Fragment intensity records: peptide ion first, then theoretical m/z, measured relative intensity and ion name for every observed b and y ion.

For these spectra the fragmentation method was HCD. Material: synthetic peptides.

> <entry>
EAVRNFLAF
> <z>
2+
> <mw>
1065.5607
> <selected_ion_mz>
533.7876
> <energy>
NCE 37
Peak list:
peak 166.086 100 "y1" | peak 201.087 3 "b2"
peak 237.123 31 "y2" | peak 359.188 2 "b6^2"
peak 384.214 2 "y6^2" | peak 456.257 6 "b4"
peak 570.299 18 "b5" | peak 717.368 65 "b6"
peak 767.420 4 "y6" | peak 830.452 44 "b7"
peak 866.488 6 "y7" | peak 901.489 27 "b8"
$$$$

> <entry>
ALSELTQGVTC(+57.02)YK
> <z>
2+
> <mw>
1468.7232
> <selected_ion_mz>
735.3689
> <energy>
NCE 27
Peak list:
peak 147.113 7 "y1" | peak 185.128 31 "b2"
peak 272.160 13 "b3" | peak 310.176 12 "y2"
peak 401.203 25 "b4" | peak 428.205 1 "y7^2"
peak 470.207 19 "y3" | peak 478.729 4 "y8^2"
peak 514.287 11 "b5" | peak 535.271 6 "y9^2"
peak 571.254 47 "y4" | peak 615.335 6 "b6"
peak 643.308 6 "y11^2" | peak 670.323 10 "y5"
peak 699.850 2 "y12^2" | peak 727.344 70 "y6"
peak 743.393 3 "b7" | peak 800.415 3 "b8"
peak 855.403 34 "y7" | peak 899.483 3 "b9"
peak 956.451 100 "y8" | peak 1069.535 37 "y9"
peak 1198.577 14 "y10" | peak 1285.609 38 "y11"
$$$$

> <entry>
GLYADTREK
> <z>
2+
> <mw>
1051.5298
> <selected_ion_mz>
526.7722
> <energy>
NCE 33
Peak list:
peak 147.113 15 "y1" | peak 171.113 17 "b2"
peak 276.155 4 "y2" | peak 334.176 16 "b3"
peak 360.188 10 "y6^2" | peak 405.213 8 "b4"
peak 432.257 4 "y3" | peak 441.719 51 "y7^2"
peak 498.261 5 "y8^2" | peak 520.240 4 "b5"
peak 533.304 79 "y4" | peak 648.331 64 "y5"
peak 719.368 100 "y6" | peak 882.432 85 "y7"
peak 906.432 4 "b8"
$$$$

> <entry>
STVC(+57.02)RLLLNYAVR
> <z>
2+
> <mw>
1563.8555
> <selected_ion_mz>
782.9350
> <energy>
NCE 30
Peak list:
peak 175.119 100 "y1" | peak 189.087 5 "b2"
peak 274.187 6 "y2" | peak 345.224 9 "y3"
peak 508.288 7 "y4" | peak 529.295 7 "b9^2"
peak 604.287 15 "b5" | peak 610.826 8 "b10^2"
peak 622.331 35 "y5" | peak 688.895 6 "y11^2"
peak 735.415 36 "y6" | peak 739.419 7 "y12^2"
peak 830.455 14 "b7" | peak 848.499 36 "y7"
peak 943.539 14 "b8" | peak 961.583 42 "y8"
peak 1057.582 20 "b9" | peak 1220.646 6 "b10"
peak 1291.683 17 "b11" | peak 1390.751 36 "b12"
$$$$

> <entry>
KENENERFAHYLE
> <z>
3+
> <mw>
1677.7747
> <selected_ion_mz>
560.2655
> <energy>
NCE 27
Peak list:
peak 148.060 21 "y1" | peak 261.145 23 "y2"
peak 424.208 4 "y3" | peak 561.267 2 "y4"
peak 628.294 100 "b10^2" | peak 709.826 56 "b11^2"
peak 711.326 8 "y11^2" | peak 766.368 12 "b12^2"
peak 775.847 17 "y12^2"
$$$$

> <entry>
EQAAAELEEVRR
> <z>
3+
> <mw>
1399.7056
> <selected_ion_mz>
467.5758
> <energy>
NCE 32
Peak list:
peak 175.119 12 "y1" | peak 215.648 3 "y3^2"
peak 258.108 4 "b2" | peak 280.169 5 "y4^2"
peak 344.690 3 "y5^2" | peak 401.233 23 "y6^2"
peak 430.288 3 "y3" | peak 465.754 27 "y7^2"
peak 501.272 72 "y8^2" | peak 536.791 64 "y9^2"
peak 559.331 2 "y4" | peak 572.309 100 "y10^2"
peak 636.339 2 "y11^2" | peak 688.374 2 "y5"
peak 801.458 1 "y6"
$$$$

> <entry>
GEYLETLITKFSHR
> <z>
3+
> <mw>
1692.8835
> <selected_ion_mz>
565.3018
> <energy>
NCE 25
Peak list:
peak 175.119 3 "y1" | peak 187.071 24 "b2"
peak 350.135 16 "b3" | peak 388.214 1 "y6^2"
peak 444.756 3 "y7^2" | peak 463.219 1 "b4"
peak 501.298 4 "y8^2" | peak 546.278 4 "y4"
peak 551.822 16 "y9^2" | peak 616.343 63 "y10^2"
peak 672.885 64 "y11^2" | peak 674.373 1 "y5"
peak 754.417 100 "y12^2" | peak 775.421 4 "y6"
peak 888.505 3 "y7"
$$$$

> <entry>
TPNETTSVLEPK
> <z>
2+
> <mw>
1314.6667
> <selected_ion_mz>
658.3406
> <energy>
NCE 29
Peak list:
peak 147.113 8 "y1" | peak 199.108 20 "b2"
peak 244.166 100 "y2" | peak 313.151 5 "b3"
peak 373.208 10 "y3" | peak 442.193 20 "b4"
peak 486.292 10 "y4" | peak 543.241 8 "b5"
peak 559.290 2 "y10^2" | peak 585.361 5 "y5"
peak 607.817 73 "y11^2" | peak 672.393 12 "y6"
peak 773.440 25 "y7" | peak 830.389 5 "b8"
peak 874.488 38 "y8" | peak 943.473 5 "b9"
peak 1003.531 22 "y9" | peak 1072.516 10 "b10"
peak 1117.573 35 "y10"
$$$$

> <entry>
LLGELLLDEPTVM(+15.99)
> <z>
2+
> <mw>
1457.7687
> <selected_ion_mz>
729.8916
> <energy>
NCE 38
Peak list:
peak 166.053 100 "y1" | peak 227.175 23 "b2"
peak 265.122 36 "y2" | peak 284.197 8 "b3"
peak 366.169 5 "y3" | peak 413.239 31 "b4"
peak 463.222 30 "y4" | peak 526.324 21 "b5"
peak 639.408 10 "b6" | peak 752.492 1 "b7"
peak 867.519 2 "b8" | peak 996.561 1 "b9"
$$$$

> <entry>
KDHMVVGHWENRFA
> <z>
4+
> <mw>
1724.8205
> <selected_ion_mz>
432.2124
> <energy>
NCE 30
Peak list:
peak 191.098 5 "b3^2" | peak 237.123 5 "y2"
peak 244.129 3 "b2" | peak 256.618 2 "b4^2"
peak 302.153 3 "b8^3" | peak 306.152 3 "b5^2"
peak 372.518 2 "y9^3" | peak 381.188 38 "b3"
peak 393.224 9 "y3" | peak 411.698 10 "y6^2"
peak 445.208 2 "b11^3" | peak 449.221 5 "y11^3"
peak 452.727 9 "b8^2" | peak 480.228 56 "y7^2"
peak 494.907 7 "y12^3" | peak 507.267 47 "y4"
peak 508.738 56 "y8^2" | peak 512.229 12 "b4"
peak 533.249 30 "y13^3" | peak 558.273 100 "y9^2"
peak 607.807 53 "y10^2" | peak 611.297 3 "b5"
peak 636.310 56 "y5" | peak 667.309 1 "b11^2"
peak 673.327 19 "y11^2" | peak 710.365 2 "b6"
peak 767.387 3 "b7" | peak 822.389 59 "y6"
peak 959.448 2 "y7" | peak 1016.470 9 "y8"
peak 1115.538 2 "y9"
$$$$

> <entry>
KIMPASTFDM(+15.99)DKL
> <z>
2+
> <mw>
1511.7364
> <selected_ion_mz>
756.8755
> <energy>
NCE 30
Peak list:
peak 132.102 1 "y1" | peak 242.186 20 "b2"
peak 260.197 15 "y2" | peak 373.227 69 "b3"
peak 375.224 5 "y3" | peak 522.259 16 "y4"
peak 541.317 6 "b5" | peak 570.766 26 "y10^2"
peak 627.281 3 "b11^2" | peak 628.349 5 "b6"
peak 636.286 30 "y11^2" | peak 637.286 10 "y5"
peak 691.328 4 "b12^2" | peak 729.396 4 "b7"
peak 784.355 9 "y6" | peak 876.465 4 "b8"
peak 885.402 9 "y7" | peak 972.434 15 "y8"
peak 991.492 9 "b9" | peak 1043.471 11 "y9"
peak 1138.527 4 "b10" | peak 1140.524 100 "y10"
peak 1253.554 11 "b11" | peak 1271.565 30 "y11"
peak 1384.649 6 "y12"
$$$$